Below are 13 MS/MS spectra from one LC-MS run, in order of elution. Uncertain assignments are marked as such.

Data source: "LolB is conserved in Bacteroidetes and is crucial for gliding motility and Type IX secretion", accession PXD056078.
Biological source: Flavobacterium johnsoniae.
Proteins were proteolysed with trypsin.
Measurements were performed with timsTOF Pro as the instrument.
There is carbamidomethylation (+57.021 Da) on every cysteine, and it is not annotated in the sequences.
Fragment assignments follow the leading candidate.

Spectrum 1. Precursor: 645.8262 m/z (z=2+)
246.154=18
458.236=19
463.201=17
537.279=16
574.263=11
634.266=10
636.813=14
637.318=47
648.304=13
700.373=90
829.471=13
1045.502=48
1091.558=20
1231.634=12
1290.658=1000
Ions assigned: 246.154 -> y(2) +AR, 458.236 -> y(4) +PD, 700.373 -> y(7) +GGK, 463.201 -> b(4), 648.304 -> b(6) +KG, 1045.502 -> b(10), 574.263 -> b(5)-17, 637.318 -> p-17^2+, 1290.658 -> p
Sequences that fit:
* SNFNKGGKPDAR 0.90
Modifications: none
Calculated mass: 1289.6476 Da
Precursor mass error: -7.6 ppm

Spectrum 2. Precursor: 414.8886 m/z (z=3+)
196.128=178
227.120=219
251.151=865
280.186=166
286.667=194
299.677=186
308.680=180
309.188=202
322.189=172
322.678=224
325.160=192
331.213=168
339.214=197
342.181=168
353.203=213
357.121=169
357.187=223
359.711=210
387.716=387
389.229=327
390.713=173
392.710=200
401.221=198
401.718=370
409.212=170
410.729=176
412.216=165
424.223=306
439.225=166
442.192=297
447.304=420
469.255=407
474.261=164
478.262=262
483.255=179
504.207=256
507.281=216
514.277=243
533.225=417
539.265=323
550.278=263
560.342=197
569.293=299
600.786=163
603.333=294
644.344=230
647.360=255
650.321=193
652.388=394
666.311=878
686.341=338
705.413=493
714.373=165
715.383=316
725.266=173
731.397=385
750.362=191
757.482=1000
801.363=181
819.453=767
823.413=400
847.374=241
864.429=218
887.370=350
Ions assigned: 424.223 -> y(3) +YNK, 666.311 -> y(6) +GAN, 864.429 -> y(8) +PT, 251.151 -> b(2) +HL, 705.413 -> b(7), 353.203 -> b(7)^2+, 819.453 -> b(8) +N, 750.362 -> y(7)-17, 308.680 -> b(6)-18^2+, 401.221 -> b(8)-18^2+, 401.718 -> b(8)-17^2+, 483.255 -> b(9)-17^2+, 409.212 -> p-17^3+
Sequences that fit:
* HLKPTGANYNK 0.90
Modifications: none
Calculated mass: 1241.6517 Da
Precursor mass error: -6.2 ppm

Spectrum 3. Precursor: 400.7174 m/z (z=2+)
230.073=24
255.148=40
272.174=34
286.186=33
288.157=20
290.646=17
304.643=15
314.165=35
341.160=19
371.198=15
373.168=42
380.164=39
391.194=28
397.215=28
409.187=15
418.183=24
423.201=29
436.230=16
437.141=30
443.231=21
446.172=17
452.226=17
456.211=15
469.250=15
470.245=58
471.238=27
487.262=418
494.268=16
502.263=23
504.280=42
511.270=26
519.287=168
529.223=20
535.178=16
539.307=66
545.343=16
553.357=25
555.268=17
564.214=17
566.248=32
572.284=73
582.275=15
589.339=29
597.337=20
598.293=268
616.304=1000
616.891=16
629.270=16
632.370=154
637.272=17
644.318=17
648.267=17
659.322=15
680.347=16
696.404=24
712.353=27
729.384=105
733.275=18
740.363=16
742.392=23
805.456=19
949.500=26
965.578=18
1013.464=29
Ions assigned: 272.174 -> y(2) +PR, 487.262 -> y(4) +NT, 616.304 -> y(5) +E, 729.384 -> y(6) +L, 314.165 -> b(3) +ALE, 255.148 -> y(2)-17, 469.250 -> y(4)-18, 470.245 -> y(4)-17, 598.293 -> y(5)-18, 712.353 -> y(6)-17
Sequences that fit:
* ALENTPR 0.98
Modifications: none
Calculated mass: 799.4188 Da
Precursor mass error: +1.8 ppm

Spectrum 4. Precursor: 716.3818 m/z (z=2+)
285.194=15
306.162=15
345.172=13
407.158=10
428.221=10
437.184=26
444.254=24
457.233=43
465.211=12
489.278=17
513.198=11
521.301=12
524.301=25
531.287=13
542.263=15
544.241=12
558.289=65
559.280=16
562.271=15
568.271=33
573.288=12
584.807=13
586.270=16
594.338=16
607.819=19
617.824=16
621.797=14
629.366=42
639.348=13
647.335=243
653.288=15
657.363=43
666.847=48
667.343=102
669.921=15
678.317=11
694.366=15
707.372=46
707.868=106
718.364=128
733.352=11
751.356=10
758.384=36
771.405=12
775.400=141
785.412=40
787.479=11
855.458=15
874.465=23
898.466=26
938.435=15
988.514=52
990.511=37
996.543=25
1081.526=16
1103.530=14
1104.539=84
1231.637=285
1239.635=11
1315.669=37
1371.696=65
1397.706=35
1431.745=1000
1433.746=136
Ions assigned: 306.162 -> y(2) +MR, 647.335 -> y(5) +PLM, 775.400 -> y(6) +Q, 874.465 -> y(7) +V, 988.514 -> y(8) +N, 1103.530 -> y(9) +D, 1231.637 -> y(10) +K, 666.847 -> y(11)^2+ +T, 444.254 -> b(4), 558.289 -> b(5) +N, 657.363 -> b(6) +V, 785.412 -> b(7) +Q, 758.384 -> y(6)-17, 607.819 -> y(10)-17^2+, 1315.669 -> y(11)-17, 639.348 -> b(6)-18, 489.278 -> b(9)-18^2+, 1239.635 -> b(11)-18, 629.366 -> a(6), 707.372 -> p-18^2+, 707.868 -> p-17^2+, 1431.745 -> p
Sequences that fit:
* VTKDNVQPLMMR 0.99
Modifications: none
Calculated mass: 1430.7374 Da
Precursor mass error: +8.1 ppm

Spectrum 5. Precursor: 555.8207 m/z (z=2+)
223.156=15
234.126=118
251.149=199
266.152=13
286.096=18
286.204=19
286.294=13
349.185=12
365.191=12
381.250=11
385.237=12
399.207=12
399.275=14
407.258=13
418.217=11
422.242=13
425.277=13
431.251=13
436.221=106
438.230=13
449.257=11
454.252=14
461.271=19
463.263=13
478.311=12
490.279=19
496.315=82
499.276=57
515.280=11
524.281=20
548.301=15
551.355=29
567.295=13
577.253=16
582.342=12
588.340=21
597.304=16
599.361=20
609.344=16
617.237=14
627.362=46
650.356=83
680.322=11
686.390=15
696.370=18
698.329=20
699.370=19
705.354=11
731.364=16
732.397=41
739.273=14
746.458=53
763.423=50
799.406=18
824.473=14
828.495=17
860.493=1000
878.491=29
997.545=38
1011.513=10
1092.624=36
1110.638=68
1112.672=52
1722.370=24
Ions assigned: 365.191 -> y(3) +MSK, 436.221 -> y(4) +A, 650.356 -> y(6) +TL, 763.423 -> y(7) +L, 860.493 -> y(8) +P, 997.545 -> y(9) +H, 499.276 -> y(9)^2+, 251.149 -> b(2) +LH, 746.458 -> b(7), 418.217 -> y(4)-18, 266.152 -> y(5)-18^2+, 422.242 -> y(8)-17^2+, 490.279 -> y(9)-18^2+, 223.156 -> a(2), 1110.638 -> p, 425.277 -> internal PLTL, 496.315 -> internal PLTLA
Sequences that fit:
* LHPLTLAMSK 0.99
Modifications: none
Calculated mass: 1109.6267 Da
Precursor mass error: +0.1 ppm

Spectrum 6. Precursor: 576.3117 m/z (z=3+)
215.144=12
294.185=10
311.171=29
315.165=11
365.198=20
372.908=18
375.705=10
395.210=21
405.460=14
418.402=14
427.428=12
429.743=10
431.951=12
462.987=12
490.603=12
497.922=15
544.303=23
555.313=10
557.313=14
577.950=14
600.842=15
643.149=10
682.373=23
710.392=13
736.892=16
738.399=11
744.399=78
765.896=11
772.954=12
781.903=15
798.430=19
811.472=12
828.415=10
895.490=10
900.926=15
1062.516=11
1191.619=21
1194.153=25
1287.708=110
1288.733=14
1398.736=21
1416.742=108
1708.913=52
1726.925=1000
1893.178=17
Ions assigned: 544.303 -> y(9)^2+, 600.842 -> y(10)^2+ +L, 1287.708 -> y(11) +S, 1416.742 -> y(12) +E, 744.399 -> y(13)^2+ +A, 311.171 -> b(3) +(-17.03)-QKA, 1398.736 -> y(12)-18, 781.903 -> b(14)-18^2+, 1726.925 -> p
Sequences that fit:
* (-17.03)-QKAESLRPQVLEMSK 0.90
Modifications: cyclisation to pyroglutamate on the N-terminus
Calculated mass: 1725.9084 Da
Precursor mass error: +2.8 ppm

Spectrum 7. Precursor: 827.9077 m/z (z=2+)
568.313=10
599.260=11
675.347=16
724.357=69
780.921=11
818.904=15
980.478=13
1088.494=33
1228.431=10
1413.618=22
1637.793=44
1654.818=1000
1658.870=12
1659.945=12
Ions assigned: 980.478 -> y(8), 1413.618 -> y(12), 675.347 -> b(6), 1088.494 -> b(9) +SYY, 818.904 -> p-18^2+, 1654.818 -> p
Sequences that fit:
* KLNGFDSYYYSLGK 0.60

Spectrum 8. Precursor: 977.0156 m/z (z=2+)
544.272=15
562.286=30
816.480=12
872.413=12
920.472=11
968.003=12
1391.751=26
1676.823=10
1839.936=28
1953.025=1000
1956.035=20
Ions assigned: 816.480 -> y(8), 1391.751 -> y(13), 1839.936 -> y(17), 920.472 -> y(17)^2+, 562.286 -> b(5), 544.272 -> b(5)-18, 968.003 -> p-18^2+, 1953.025 -> p
Sequences that fit:
* LPYSTPEYSVADGVTLLK 0.60

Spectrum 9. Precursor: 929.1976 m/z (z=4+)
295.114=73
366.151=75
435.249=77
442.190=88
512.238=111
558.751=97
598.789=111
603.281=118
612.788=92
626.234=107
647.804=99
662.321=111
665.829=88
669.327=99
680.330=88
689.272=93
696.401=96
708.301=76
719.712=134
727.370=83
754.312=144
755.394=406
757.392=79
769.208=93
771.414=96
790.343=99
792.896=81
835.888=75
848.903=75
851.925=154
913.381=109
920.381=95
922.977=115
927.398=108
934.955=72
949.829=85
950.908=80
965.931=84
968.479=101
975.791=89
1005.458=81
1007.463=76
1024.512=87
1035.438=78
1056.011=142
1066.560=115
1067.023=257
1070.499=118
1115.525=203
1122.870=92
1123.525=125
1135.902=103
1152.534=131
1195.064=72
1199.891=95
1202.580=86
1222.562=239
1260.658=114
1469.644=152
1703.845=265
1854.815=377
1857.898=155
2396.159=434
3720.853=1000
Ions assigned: 755.394 -> y(6), 851.925 -> y(15)^2+, 1123.525 -> y(20)^2+, 295.114 -> b(2) +FM(+15.99), 366.151 -> b(3) +A, 626.234 -> b(5) +EM, 754.312 -> b(6) +K, 1222.562 -> b(11), 1035.438 -> b(9)-17, 603.281 -> b(11)-17^2+
Sequences that fit:
* FM(+15.99)AEMKPNSVAVFNSNDIYPISADSTLPFAQHR 0.85
Modifications: oxidation on M2
Calculated mass: 3712.7654 Da
Precursor mass error: -1.1 ppm

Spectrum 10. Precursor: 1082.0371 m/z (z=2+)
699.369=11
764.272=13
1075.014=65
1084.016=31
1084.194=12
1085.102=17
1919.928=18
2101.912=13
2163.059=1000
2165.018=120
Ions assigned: 699.369 -> y(5), 1919.928 -> y(17), 2163.059 -> p
Sequences that fit:
* KDFPDFGAGDTITVFYEIK 0.60

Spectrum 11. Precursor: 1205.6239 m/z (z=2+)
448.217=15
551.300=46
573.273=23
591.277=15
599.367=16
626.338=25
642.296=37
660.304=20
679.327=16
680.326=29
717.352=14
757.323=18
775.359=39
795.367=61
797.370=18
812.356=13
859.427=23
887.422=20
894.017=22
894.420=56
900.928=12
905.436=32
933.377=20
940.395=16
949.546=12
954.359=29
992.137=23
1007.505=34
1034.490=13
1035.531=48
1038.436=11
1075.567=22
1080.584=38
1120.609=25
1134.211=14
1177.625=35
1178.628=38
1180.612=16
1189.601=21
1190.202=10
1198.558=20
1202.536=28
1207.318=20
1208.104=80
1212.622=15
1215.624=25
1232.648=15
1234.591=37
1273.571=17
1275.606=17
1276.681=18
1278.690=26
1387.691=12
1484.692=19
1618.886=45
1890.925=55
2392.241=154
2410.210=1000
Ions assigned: 551.300 -> y(4), 680.326 -> y(5) +E, 795.367 -> y(6) +D, 894.420 -> y(7) +V, 1007.505 -> y(8) +L, 1120.609 -> y(9) +L, 1177.625 -> y(10) +G, 1276.681 -> y(11) +V, 1618.886 -> y(14) +IQT, 591.277 -> b(5), 905.436 -> b(8) +SNI, 1075.567 -> y(19)-17^2+, 573.273 -> b(5)-18, 660.304 -> b(6)-18, 887.422 -> b(8)-18, 1215.624 -> b(11)-18, 2410.210 -> p, 1178.628 -> y(10) iso1
Sequences that fit:
* NEVFTSNIQTVGLLVDETQFR 0.99
Modifications: none
Calculated mass: 2409.2176 Da
Precursor mass error: +6.5 ppm

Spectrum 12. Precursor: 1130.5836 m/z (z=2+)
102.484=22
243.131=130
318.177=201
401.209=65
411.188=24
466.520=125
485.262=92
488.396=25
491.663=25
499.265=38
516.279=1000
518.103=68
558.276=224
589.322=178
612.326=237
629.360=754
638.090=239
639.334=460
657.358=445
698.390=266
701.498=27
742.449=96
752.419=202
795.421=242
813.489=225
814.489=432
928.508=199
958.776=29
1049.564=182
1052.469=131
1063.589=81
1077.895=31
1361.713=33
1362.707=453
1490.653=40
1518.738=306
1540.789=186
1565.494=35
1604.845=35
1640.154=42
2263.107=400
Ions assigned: 318.177 -> y(4), 516.279 -> y(6) +PT, 629.360 -> y(7) +L, 742.449 -> y(8) +L, 813.489 -> y(9) +A, 1361.713 -> y(14), 243.131 -> b(2) +EI, 558.276 -> b(5) +IDS, 657.358 -> b(6) +V, 1518.738 -> b(14), 401.209 -> y(5)-18, 612.326 -> y(7)-17, 639.334 -> b(6)-18, 752.419 -> b(7)-18
Sequences that fit:
* EIIDSVLEGQDTFALLPTGGGK 0.90
Modifications: none
Calculated mass: 2259.1634 Da
Precursor mass error: -4.8 ppm

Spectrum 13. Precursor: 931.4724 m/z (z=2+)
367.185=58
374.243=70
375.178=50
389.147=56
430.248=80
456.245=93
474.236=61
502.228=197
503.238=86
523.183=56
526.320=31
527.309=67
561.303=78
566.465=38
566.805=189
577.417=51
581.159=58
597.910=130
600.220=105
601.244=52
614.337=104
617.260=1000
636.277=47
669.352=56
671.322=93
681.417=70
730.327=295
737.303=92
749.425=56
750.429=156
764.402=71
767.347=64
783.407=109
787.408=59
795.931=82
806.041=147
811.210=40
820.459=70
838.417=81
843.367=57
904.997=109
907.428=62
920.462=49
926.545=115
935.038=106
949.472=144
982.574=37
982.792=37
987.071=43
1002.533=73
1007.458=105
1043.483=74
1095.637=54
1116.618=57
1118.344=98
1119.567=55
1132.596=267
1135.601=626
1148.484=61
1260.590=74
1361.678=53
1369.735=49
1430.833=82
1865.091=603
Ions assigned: 749.425 -> y(7), 820.459 -> y(8) +A, 1132.596 -> y(11) +PNT, 566.805 -> y(11)^2+, 389.147 -> b(3) +(-17.03)-QYN, 502.228 -> b(4) +L, 617.260 -> b(5) +D, 730.327 -> b(6) +L, 614.337 -> y(12)-18^2+, 600.220 -> b(5)-17, 474.236 -> a(4), 374.243 -> internal ILF, 456.245 -> internal NLDL
Sequences that fit:
* (-17.03)-QYNLDLPNTAGDILFGK 0.90
Modifications: cyclisation to pyroglutamate on the N-terminus
Calculated mass: 1860.9258 Da
Precursor mass error: +2.4 ppm